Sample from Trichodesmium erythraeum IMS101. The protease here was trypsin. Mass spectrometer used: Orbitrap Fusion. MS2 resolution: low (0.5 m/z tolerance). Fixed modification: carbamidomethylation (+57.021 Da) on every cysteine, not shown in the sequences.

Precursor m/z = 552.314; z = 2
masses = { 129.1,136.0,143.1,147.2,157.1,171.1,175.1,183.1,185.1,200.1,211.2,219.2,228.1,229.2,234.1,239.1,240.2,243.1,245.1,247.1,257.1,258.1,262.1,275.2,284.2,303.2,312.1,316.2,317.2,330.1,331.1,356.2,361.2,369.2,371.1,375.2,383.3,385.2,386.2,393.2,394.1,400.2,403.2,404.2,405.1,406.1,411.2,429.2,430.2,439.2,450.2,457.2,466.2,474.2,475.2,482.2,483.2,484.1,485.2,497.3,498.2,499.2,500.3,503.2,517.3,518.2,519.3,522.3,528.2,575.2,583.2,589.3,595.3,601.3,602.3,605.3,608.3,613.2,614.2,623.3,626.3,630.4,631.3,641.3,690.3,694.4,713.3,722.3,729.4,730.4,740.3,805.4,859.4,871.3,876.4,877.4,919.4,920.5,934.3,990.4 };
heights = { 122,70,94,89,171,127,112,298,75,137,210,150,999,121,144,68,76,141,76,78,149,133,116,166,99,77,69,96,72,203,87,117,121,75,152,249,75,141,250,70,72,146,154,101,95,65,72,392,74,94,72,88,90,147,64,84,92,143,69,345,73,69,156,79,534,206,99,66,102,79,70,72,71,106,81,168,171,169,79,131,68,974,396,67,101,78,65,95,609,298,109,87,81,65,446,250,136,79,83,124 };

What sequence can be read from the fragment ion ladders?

Neutral mass 1102.613 Da (precursor m/z 552.314, 2+).

Reading from the C-terminal end, the y series starts at water plus a proton (19.018):
y1 147.2: +128.2 = K/Q
y2 275.2: +128.0 = K/Q
y3 403.2: +128.0 = K/Q
y4 517.3: +114.1 = N
y5 630.4: +113.1 = L/I
y6 729.4: +99.0 = V
y7 876.4: +147.0 = F
y8 990.4: +114.0 = N
Subtracting the last y ion from MH+: 113.2 = L/I

Stepping through the b ions from the N-terminus, beginning from a proton (1.007):
b2 228.1: +227.1 = a gap that may be A + R, or K/Q + V, or L/I + N (this step gives no order)
b3 375.2: +147.1 = F
b4 474.2: +99.0 = V

The peptide comes out as LNFVINQQK, calculated mass 1102.613 Da. Telling L from I or K from Q takes more than these masses.

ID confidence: almost certain
Explained peaks: 147.2 y1 | 275.2 y2 | 403.2 y3 | 517.3 y4 | 630.4 y5 | 729.4 y6 | 876.4 y7 | 990.4 y8 | 228.1 b2 | 375.2 b3 | 474.2 b4 | 129.1 y1-H2O | 385.2 y3-H2O | 386.2 y3-NH3 | 500.3 y4-NH3 | 859.4 y7-NH3 | 457.2 b4-NH3 | 200.1 a2 | 475.2 b4 13C | 518.2 y4 13C | 631.3 y5 13C | 730.4 y6 13C | 877.4 y7 13C